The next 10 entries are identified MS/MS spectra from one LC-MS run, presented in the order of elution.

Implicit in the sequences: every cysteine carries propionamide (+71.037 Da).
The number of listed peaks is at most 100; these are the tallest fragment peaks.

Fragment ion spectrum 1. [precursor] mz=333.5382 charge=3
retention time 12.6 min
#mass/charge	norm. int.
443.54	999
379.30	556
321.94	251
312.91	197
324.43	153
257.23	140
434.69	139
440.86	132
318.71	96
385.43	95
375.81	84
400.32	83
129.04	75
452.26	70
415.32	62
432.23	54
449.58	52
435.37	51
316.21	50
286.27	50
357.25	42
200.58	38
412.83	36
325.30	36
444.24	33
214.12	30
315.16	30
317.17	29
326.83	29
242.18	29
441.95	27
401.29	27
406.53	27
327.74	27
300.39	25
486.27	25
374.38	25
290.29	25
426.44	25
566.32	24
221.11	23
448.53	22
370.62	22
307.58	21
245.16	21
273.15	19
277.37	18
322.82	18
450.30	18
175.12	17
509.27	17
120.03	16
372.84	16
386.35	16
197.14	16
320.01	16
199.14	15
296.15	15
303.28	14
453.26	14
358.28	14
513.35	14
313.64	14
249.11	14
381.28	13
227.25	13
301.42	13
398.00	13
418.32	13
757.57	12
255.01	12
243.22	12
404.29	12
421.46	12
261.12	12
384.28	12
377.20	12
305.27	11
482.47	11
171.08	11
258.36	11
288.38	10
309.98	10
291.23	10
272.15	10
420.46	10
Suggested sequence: IKDELPKR
Estimated confidence: firm
Calculated mass: 997.5920 Da | Precursor mass error: +0.7 ppm | Measured neutral mass: 997.593 Da | Order not shown by the fragments: P6-K7
Annotation: [(400.32, "y3+"), (257.23, "y4++"), (321.94, "y5++"), (379.30, "y6++"), (443.54, "y7++"), (242.18, "b2+"), (357.25, "b3+"), (486.27, "b4+"), (300.39, "b5++"), (412.83, "b7++"), (312.91, "y5-H2O++"), (214.12, "a2+"), (434.69, "y7-H2O++ or y7-NH3++"), (358.28, "b3+ isotope"), (401.29, "y3+ isotope")]

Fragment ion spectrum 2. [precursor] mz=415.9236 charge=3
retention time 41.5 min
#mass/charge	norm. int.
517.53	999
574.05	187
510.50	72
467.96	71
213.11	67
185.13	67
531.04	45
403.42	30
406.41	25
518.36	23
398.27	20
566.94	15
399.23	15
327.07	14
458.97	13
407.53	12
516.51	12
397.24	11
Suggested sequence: VLVEGINFVKK
Estimated confidence: good
Calculated mass: 1244.7493 Da | Precursor mass error: -0.2 ppm | Measured neutral mass: 1244.749 Da | Order not shown by the fragments: G5-K11
Annotation: [(403.42, "y7++"), (467.96, "y8++"), (517.53, "y9++"), (574.05, "y10++"), (213.11, "b2+"), (185.13, "a2+")]

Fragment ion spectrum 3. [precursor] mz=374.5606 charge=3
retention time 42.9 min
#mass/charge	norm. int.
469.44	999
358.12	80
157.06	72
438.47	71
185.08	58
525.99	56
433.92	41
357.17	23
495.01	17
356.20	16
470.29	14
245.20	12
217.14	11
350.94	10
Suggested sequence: ALALEQLVHK
Estimated confidence: good
Calculated mass: 1120.6604 Da | Precursor mass error: -0.4 ppm | Measured neutral mass: 1120.660 Da | Order not shown by the fragments: L4-K10
Annotation: [(433.92, "y7++"), (469.44, "y8++"), (525.99, "y9++"), (185.08, "b2+"), (157.06, "a2+")]

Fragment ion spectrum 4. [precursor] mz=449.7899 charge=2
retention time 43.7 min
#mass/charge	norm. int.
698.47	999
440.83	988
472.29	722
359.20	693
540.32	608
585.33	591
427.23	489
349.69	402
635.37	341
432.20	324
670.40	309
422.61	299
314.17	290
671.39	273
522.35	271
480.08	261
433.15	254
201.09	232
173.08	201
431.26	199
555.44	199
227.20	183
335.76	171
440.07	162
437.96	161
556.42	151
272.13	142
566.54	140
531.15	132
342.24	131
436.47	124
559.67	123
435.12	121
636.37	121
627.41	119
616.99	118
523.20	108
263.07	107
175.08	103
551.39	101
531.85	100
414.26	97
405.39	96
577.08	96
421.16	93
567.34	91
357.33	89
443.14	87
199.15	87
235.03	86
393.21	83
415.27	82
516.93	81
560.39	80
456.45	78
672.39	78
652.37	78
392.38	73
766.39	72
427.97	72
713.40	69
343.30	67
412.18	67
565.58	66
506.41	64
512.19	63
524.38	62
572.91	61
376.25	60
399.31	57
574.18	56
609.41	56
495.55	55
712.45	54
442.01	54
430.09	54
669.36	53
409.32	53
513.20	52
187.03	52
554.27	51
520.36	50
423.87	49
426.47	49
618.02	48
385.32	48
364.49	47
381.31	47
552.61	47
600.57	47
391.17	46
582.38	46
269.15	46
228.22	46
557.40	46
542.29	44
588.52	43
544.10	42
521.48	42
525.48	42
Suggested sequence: SIILLSPR
Estimated confidence: firm
Calculated mass: 897.5648 Da | Precursor mass error: +0.6 ppm | Measured neutral mass: 897.565 Da | Order not shown by the fragments: S1-I2
Annotation: [(175.08, "y1+"), (272.13, "y2+"), (359.20, "y3+"), (472.29, "y4+"), (585.33, "y5+"), (698.47, "y6+"), (349.69, "y6++"), (201.09, "b2+"), (314.17, "b3+"), (427.23, "b4+"), (540.32, "b5+"), (627.41, "b6+"), (409.32, "b4-H2O+"), (522.35, "b5-H2O+"), (609.41, "b6-H2O+"), (173.08, "a2+"), (399.31, "a4+"), (440.83, "p-H2O++"), (523.20, "b5-H2O+ isotope")]

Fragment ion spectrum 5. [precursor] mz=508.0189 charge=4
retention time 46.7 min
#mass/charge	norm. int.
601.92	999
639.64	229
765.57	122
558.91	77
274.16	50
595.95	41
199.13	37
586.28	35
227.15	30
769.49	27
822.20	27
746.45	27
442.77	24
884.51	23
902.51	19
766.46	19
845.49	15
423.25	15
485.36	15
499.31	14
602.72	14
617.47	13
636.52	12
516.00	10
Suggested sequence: ILEESRQEVEKLGEDVR
Estimated confidence: good
Calculated mass: 2028.0487 Da | Precursor mass error: -1.1 ppm | Measured neutral mass: 2028.046 Da | Order not shown by the fragments: E4-D15, V16-R17
Annotation: [(274.16, "y2+"), (558.91, "y14+++"), (601.92, "y15+++"), (639.64, "y16+++"), (227.15, "b2+"), (586.28, "b15+++"), (199.13, "a2+")]

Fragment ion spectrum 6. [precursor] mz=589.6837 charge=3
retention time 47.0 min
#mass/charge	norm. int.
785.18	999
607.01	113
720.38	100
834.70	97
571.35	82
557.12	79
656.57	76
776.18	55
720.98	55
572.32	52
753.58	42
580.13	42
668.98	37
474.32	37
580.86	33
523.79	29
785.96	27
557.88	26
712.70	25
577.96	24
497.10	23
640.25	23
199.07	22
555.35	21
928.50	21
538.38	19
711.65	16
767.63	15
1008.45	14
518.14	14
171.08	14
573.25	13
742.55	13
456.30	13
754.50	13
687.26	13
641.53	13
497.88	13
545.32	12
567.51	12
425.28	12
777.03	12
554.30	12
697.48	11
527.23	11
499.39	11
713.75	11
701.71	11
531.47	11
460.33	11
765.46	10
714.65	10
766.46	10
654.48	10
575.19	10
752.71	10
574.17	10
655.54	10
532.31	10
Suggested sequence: VVEQVVGAVAKQELVAK
Estimated confidence: firm
Calculated mass: 1766.0302 Da | Precursor mass error: -0.5 ppm | Measured neutral mass: 1766.029 Da | Order not shown by the fragments: V6-K17
Annotation: [(607.01, "y12++"), (656.57, "y13++"), (720.38, "y14++"), (785.18, "y15++"), (523.79, "y15+++"), (834.70, "y16++"), (199.07, "b2+"), (555.35, "b5+")]

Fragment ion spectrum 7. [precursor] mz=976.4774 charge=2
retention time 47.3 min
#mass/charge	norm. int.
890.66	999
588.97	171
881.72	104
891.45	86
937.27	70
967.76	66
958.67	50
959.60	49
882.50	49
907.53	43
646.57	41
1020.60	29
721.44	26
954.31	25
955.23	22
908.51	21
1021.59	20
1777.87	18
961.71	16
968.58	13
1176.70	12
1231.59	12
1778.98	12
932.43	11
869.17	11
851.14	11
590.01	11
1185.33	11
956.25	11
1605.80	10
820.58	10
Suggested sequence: GDGTSNEDRISVFNSVVR
Estimated confidence: good
Calculated mass: 1950.9395 Da | Precursor mass error: +0.4 ppm | Measured neutral mass: 1950.940 Da | Order not shown by the fragments: G1-D2, G3-E7, F13-V17
Annotation: [(721.44, "y6+"), (820.58, "y7+"), (907.53, "y8+"), (1020.60, "y9+"), (588.97, "y10++"), (646.57, "y11++"), (890.66, "y16++"), (932.43, "b9+"), (1231.59, "b12+"), (1777.87, "b17+"), (881.72, "y16-H2O++"), (908.51, "y8+ isotope"), (1021.59, "y9+ isotope"), (1778.98, "b17+ isotope")]

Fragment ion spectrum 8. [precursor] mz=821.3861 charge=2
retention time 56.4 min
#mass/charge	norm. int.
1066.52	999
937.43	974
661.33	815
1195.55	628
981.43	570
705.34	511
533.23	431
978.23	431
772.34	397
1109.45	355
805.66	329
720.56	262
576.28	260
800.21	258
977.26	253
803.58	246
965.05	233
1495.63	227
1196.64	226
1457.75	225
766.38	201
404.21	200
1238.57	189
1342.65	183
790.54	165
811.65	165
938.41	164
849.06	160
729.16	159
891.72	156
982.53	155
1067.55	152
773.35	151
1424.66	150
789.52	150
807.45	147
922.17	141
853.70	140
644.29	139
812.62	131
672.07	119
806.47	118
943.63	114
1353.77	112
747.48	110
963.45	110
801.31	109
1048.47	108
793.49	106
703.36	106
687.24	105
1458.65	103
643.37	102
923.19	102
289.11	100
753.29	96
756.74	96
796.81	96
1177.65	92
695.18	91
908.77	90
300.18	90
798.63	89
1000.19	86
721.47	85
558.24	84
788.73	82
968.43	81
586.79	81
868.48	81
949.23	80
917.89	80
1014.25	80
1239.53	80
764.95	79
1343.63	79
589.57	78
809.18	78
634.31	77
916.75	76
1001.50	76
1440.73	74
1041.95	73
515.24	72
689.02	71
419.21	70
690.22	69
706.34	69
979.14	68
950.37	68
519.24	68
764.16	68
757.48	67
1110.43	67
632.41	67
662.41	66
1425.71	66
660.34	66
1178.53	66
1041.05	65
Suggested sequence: LADFEELYQEDAAK
Estimated confidence: firm
Calculated mass: 1640.7570 Da | Precursor mass error: +0.4 ppm | Measured neutral mass: 1640.758 Da | Order not shown by the fragments: L7-Y8
Annotation: [(289.11, "y3+"), (404.21, "y4+"), (533.23, "y5+"), (661.33, "y6+"), (937.43, "y8+"), (1066.52, "y9+"), (1195.55, "y10+"), (1342.65, "y11+"), (672.07, "y11++"), (1457.75, "y12+"), (764.95, "y13++"), (300.18, "b3+"), (576.28, "b5+"), (705.34, "b6+"), (981.43, "b8+"), (1109.45, "b9+"), (1238.57, "b10+"), (1424.66, "b12+"), (1495.63, "b13+"), (515.24, "y5-H2O+"), (644.29, "y6-NH3+"), (1048.47, "y9-H2O+"), (1440.73, "y12-NH3+"), (558.24, "b5-H2O+"), (687.24, "b6-H2O+"), (963.45, "b8-H2O+"), (419.21, "a4+"), (662.41, "y6+ isotope"), (706.34, "b6+ isotope"), (938.41, "y8+ isotope"), (982.53, "b8+ isotope"), (1067.55, "y9+ isotope"), (1110.43, "b9+ isotope"), (1196.64, "y10+ isotope"), (1239.53, "b10+ isotope"), (1343.63, "y11+ isotope"), (1425.71, "b12+ isotope"), (1458.65, "y12+ isotope")]

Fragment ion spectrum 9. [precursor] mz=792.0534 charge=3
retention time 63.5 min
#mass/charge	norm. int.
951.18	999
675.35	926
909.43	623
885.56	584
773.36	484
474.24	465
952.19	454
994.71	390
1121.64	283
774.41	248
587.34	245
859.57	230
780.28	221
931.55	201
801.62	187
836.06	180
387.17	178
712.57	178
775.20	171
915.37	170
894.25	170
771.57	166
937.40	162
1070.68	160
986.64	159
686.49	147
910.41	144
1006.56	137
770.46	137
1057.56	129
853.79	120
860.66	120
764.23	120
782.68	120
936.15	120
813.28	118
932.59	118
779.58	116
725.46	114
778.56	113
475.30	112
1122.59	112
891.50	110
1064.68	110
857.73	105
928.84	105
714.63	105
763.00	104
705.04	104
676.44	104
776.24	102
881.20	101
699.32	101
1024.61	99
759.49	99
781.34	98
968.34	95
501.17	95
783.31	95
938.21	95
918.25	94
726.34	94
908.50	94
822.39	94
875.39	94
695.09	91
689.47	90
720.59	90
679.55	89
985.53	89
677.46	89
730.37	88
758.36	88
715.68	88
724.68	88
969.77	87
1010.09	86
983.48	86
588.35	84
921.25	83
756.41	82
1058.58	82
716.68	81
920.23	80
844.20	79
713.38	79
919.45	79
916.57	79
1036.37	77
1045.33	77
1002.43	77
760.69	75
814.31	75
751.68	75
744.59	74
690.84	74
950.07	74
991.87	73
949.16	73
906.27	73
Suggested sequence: GVESQGMLLAASDDAGVSVLSPDR
Estimated confidence: firm
Calculated mass: 2373.1482 Da | Precursor mass error: -4.1 ppm | Measured neutral mass: 2373.138 Da | Order not shown by the fragments: G1-Q5, M7-L9, S12-V17, S18-V19, P22-R24
Annotation: [(387.17, "y3+"), (474.24, "y4+"), (587.34, "y5+"), (773.36, "y7+"), (695.09, "y14++"), (730.37, "y15++"), (909.43, "y18++"), (501.17, "b5+"), (915.37, "b9+"), (1057.56, "b11+"), (951.18, "b20++"), (994.71, "b21++"), (756.41, "y7-NH3+"), (983.48, "y10-NH3+"), (885.56, "b19-H2O++"), (475.30, "y4+ isotope"), (588.35, "y5+ isotope"), (774.41, "y7+ isotope"), (916.57, "b9+ isotope"), (1058.58, "b11+ isotope")]

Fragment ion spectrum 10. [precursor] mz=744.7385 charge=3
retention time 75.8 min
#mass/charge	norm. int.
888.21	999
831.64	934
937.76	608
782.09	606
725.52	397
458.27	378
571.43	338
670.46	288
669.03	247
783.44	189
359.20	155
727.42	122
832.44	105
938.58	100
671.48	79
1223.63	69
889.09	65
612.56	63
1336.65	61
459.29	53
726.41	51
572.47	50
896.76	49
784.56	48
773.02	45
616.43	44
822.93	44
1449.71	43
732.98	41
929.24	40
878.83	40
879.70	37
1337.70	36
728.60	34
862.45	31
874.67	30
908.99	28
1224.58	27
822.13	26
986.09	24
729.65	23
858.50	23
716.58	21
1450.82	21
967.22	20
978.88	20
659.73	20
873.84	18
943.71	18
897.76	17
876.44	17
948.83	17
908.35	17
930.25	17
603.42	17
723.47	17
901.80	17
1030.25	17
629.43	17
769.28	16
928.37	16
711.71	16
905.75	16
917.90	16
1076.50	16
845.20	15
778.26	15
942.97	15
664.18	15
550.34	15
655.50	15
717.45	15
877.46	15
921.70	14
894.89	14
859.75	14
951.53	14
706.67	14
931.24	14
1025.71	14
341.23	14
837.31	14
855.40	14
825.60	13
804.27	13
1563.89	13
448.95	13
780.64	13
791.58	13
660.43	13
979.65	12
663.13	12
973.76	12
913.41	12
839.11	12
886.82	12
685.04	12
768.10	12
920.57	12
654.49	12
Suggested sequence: QFFSGPEDPAFILIVIVPSR
Estimated confidence: firm
Calculated mass: 2231.1990 Da | Precursor mass error: -2.4 ppm | Measured neutral mass: 2231.194 Da | Order not shown by the fragments: Q1-F11, S19-R20
Annotation: [(359.20, "y3+"), (458.27, "y4+"), (571.43, "y5+"), (670.46, "y6+"), (783.44, "y7+"), (1223.63, "b11+"), (612.56, "b11++"), (1336.65, "b12+"), (669.03, "b12++"), (1449.71, "b13+"), (725.52, "b13++"), (782.09, "b14++"), (831.64, "b15++"), (888.21, "b16++"), (937.76, "b17++"), (986.09, "b18++"), (716.58, "b13-H2O++"), (773.02, "b14-H2O++"), (459.29, "y4+ isotope"), (572.47, "y5+ isotope"), (671.48, "y6+ isotope"), (784.56, "y7+ isotope"), (1224.58, "b11+ isotope"), (1337.70, "b12+ isotope"), (1450.82, "b13+ isotope")]

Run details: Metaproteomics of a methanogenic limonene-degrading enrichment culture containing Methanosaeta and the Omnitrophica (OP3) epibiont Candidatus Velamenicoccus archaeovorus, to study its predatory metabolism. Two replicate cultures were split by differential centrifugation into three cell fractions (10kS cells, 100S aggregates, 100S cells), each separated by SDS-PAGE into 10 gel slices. Sample details: run type: fraction series; organism: Methanosaeta and Candidatus Velamenicoccus archaeovorus (enrichment culture); material: cells; medium: methanogenic medium with limonene as carbon source; fraction: gel slice 10. Enzymatic digestion was performed using trypsin. Instrument and fragmentation method: LTQ Orbitrap Velos, CID. Fragment masses are of low resolution, good to about 0.5 m/z.